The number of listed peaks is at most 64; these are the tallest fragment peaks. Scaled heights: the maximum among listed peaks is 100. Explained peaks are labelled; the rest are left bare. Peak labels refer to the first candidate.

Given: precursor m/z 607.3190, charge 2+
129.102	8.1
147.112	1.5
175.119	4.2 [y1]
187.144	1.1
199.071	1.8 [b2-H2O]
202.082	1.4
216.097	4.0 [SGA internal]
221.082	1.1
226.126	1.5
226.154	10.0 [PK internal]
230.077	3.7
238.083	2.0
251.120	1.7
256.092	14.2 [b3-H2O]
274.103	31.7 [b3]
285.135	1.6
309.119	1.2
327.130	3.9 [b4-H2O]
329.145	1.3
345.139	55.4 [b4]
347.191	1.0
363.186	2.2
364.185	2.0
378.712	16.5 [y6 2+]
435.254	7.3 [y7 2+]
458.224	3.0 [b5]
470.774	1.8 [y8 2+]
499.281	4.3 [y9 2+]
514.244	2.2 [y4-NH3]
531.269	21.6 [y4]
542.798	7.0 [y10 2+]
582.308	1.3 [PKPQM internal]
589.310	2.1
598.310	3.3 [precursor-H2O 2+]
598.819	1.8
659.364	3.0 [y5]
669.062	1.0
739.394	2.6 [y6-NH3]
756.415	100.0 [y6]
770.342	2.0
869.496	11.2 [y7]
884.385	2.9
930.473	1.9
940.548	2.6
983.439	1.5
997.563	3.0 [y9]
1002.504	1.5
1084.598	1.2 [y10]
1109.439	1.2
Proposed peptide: (+42.01)-SSGALPKPQMR
Assignment confidence: 99%
Competing matches: none in contention
Molecular formula: C51H88N16O16S | Calculated monoisotopic mass: 1212.6285 Da | Precursor error: -4.2 ppm | Matched intensity: 86% | Bonds covered: 8 of 10 | Protein match: Cytochrome c oxidase subunit 6C (LOC103161269, A0A8C2LBE9) | Location: 2-12 | Taxon: Cricetulus griseus | Precursor neutral mass: 1212.623 Da | Residues whose order the peaks leave open: P8-M10
Probably co-isolated: NDVNMEFSEK, 2+, precursor 606.76. Ions: y1 147.112, b2 230.077, b3 329.145, y3 363.186, y6 770.342, y7 884.385

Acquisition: The sample material stems from Cricetulus griseus. Conditions of this sample: strain: CHO-K1 (monoclonal antibody producing); material: cells; medium: SFM-II; treatment: temperature shift to 31 °C. The digesting enzyme was trypsin. Acquisition: HCD on Orbitrap Eclipse.